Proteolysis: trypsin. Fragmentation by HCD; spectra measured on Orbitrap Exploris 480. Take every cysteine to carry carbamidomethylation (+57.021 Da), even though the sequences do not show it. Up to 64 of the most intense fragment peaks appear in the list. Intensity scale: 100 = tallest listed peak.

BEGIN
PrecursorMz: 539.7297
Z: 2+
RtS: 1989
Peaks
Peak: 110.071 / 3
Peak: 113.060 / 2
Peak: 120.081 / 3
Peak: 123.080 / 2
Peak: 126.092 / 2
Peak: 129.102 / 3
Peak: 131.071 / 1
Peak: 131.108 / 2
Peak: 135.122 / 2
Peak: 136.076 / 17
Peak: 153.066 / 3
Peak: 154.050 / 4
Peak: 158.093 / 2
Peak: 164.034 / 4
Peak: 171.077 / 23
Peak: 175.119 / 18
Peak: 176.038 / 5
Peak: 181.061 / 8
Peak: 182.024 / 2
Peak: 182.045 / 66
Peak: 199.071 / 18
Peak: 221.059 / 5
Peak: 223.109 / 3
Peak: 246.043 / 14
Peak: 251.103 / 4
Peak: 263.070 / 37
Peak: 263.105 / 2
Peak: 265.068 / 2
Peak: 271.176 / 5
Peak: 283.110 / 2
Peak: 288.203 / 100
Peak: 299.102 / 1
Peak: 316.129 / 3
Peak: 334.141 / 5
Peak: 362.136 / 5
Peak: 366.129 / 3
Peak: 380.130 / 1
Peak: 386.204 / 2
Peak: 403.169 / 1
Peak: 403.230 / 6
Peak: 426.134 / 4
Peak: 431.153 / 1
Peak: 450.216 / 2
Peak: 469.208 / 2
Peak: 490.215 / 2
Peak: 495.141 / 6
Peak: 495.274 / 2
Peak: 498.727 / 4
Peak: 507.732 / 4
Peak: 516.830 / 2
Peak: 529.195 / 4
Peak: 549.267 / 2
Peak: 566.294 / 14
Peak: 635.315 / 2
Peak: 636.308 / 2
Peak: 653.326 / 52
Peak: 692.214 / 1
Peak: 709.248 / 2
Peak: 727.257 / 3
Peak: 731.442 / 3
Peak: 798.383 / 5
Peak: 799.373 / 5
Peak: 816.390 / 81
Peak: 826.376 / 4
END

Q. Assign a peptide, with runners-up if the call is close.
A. DM[+15.9949]YSYDIR
P(correct): 0.99

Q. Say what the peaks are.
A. Y immonium = 136.076; y1-NH3 = 158.093; y1 = 175.119; b2-CH4SO = 199.071; internal YS-CO = 223.109; internal YS = 251.103; b2 = 263.070; y2-NH3 = 271.176; y2 = 288.203; b3-CH4SO = 362.136; internal SYD = 366.129; y3-NH3 = 386.204; y3 = 403.230; b3 = 426.134; p-CH4SO(2+) = 507.732; internal YSYD = 529.195; y4-NH3 = 549.267; y4 = 566.294; y5-H2O = 635.315; y5 = 653.326; b6-CH4SO = 727.257; y6-H2O = 798.383; y6 = 816.390

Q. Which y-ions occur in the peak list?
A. y1, y2, y3, y4, y5 and y6.

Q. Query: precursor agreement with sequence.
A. Referenced to the computed m/z of 539.7291, the error is +1.1 ppm.